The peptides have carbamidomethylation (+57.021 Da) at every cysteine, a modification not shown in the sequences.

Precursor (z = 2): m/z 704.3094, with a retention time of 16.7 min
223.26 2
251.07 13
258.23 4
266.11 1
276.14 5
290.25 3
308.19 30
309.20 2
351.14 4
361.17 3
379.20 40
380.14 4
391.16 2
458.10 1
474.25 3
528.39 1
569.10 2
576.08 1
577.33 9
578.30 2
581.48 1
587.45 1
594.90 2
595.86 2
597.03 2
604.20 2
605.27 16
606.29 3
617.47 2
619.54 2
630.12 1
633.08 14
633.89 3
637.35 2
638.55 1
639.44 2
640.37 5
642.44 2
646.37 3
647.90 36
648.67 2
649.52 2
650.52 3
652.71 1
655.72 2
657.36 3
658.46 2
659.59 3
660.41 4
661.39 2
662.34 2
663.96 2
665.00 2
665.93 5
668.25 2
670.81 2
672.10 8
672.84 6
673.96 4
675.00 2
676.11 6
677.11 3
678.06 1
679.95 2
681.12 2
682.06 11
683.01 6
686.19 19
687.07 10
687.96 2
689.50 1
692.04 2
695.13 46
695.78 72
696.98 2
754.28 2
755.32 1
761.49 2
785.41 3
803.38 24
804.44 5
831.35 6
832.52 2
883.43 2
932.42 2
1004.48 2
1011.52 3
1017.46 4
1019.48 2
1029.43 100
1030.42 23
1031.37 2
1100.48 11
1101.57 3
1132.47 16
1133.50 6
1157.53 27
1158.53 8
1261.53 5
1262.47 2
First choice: [Acetyl]-AHGAPEPEGEDEK
Assignment confidence: 85%
Not ruled out: another sequence or form (15%)
Mods: acetylation on the N-terminus
Formula: C58H86N16O25
Bonds covered: 10 of 12
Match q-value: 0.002
Peak identities: {"y9": 1029.43, "prec-H2O++": 695.78, "b4": 379.20, "y12++": 647.90, "b3": 308.19, "y11": 1157.53, "y7": 803.38, "y9 M+1": 1030.42, "b11": 1132.47, "b6": 605.27, "b2": 251.07, "y10": 1100.48, "y5": 577.33, "y11 M+1": 1158.53, "b11 M+1": 1133.50, "b8": 831.35, "y2": 276.14, "y7 M+1": 804.44, "b12": 1261.53, "b10": 1017.46, "b4 M+1": 380.14, "a4": 351.14, "y2-H2O": 258.23, "y10 M+1": 1101.57, "b4-H2O": 361.17, "y9-H2O": 1011.52, "y7-H2O": 785.41, "b6 M+1": 606.29, "b3-H2O": 290.25, "y3": 391.16, "y8": 932.42, "b12 M+1": 1262.47, "y5 M+1": 578.30, "b8 M+1": 832.52}

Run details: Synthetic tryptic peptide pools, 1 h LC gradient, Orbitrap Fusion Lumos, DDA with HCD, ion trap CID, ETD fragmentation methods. Recorded for this sample: run type: standard; material: synthetic tryptic peptide pool. Fragmentation by CID. Fragment tolerance: 0.5 m/z. Origin: chemical peptide synthesis.